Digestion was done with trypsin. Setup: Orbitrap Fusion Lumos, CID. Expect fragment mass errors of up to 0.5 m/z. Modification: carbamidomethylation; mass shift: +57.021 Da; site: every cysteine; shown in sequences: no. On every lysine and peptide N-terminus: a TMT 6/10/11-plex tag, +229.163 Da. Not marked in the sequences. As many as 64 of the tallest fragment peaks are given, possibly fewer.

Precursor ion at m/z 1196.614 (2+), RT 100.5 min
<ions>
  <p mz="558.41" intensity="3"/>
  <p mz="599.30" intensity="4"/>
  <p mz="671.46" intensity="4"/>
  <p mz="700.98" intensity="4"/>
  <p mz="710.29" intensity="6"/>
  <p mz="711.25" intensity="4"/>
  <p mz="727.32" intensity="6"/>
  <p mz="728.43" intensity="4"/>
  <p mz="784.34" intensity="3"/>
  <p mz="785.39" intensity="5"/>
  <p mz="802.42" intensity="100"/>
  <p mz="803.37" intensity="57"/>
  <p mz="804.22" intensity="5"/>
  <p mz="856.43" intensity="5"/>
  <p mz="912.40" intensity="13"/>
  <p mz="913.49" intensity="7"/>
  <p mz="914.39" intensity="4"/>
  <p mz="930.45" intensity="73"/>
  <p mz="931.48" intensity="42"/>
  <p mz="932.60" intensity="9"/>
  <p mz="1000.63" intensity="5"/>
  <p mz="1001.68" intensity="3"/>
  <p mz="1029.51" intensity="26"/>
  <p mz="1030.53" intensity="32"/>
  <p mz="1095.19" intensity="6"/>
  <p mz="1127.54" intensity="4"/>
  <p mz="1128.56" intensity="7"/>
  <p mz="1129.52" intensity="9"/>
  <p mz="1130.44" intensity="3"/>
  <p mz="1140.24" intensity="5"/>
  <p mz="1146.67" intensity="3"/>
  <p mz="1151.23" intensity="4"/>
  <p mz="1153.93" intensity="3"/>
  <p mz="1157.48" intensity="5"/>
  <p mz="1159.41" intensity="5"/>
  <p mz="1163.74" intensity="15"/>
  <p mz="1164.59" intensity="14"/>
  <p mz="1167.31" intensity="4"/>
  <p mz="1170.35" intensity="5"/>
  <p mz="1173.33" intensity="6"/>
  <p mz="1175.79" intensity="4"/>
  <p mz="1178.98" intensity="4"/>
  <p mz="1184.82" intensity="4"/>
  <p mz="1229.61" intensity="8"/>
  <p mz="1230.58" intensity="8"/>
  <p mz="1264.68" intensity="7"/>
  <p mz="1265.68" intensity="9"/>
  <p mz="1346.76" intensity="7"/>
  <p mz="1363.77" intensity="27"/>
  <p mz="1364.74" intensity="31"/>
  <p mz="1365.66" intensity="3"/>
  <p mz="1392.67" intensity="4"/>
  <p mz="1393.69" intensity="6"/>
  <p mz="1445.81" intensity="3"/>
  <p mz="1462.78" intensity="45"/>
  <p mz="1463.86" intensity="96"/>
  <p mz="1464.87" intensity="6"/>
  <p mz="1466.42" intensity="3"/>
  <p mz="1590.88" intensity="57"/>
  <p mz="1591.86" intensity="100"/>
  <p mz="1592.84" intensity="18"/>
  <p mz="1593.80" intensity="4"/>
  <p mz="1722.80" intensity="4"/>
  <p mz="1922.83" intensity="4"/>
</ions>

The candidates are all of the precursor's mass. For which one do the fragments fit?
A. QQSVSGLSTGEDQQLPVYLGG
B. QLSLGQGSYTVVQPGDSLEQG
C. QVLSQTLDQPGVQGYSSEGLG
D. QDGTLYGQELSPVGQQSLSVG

B = QLSLGQGSYTVVQPGDSLEQG.

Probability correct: 99%
Fragment ions:
y8	802.42
y9	930.45
y8 isotope	803.37
b13	1590.88
b12	1462.78
y9 isotope	931.48
b11	1363.77
y10	1029.51
b9	1163.74
y9-H2O	912.40
y12	1229.61
b10	1264.68
y11	1128.56
b11-NH3	1346.76
b8	1000.63
y8-NH3	785.39
b6	856.43
y13	1392.67
b4	671.46
b5	728.43
y8-H2O	784.34
b12-NH3	1445.81
b8 isotope	1001.68
b9-NH3	1146.67
b3	558.41